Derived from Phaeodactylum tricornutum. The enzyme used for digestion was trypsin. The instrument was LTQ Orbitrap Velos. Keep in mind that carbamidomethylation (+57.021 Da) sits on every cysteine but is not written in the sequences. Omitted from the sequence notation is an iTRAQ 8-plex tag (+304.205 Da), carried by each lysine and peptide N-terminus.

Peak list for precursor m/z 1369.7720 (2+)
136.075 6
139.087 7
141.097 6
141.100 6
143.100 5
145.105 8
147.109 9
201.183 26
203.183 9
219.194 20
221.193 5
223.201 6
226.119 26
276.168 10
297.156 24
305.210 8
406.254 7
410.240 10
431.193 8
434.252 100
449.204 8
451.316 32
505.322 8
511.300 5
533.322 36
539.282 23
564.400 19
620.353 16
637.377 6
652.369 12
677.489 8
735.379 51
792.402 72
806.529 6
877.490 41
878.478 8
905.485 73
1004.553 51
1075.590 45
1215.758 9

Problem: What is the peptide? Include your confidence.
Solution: EVSDGIVAPSYTPQALEILK
Confidence: almost certain, 99%

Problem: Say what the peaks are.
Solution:
  136.075 imm. Y
  226.119 internal-PQ
  297.156 internal-PQA
  305.210 tag ion
  410.240 internal-PQAL
  434.252 b1
  449.204 internal-PSYT
  451.316 y1
  505.322 a2
  533.322 b2
  539.282 internal-PQALE
  564.400 y2
  620.353 b3
  652.369 internal-PQALEI
  677.489 y3
  735.379 b4
  792.402 b5
  806.529 y4
  877.490 a6
  905.485 b6
  1004.553 b7
  1075.590 b8
  1215.758 y8

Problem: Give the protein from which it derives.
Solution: MGS-like domain-containing protein (PHATRDRAFT_23429, B7GBN9), residues 363 to 382.

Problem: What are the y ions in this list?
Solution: y1, y2, y3, y4 and y8.

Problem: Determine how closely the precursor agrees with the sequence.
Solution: Computed m/z 1369.7754, giving -2.5 ppm error.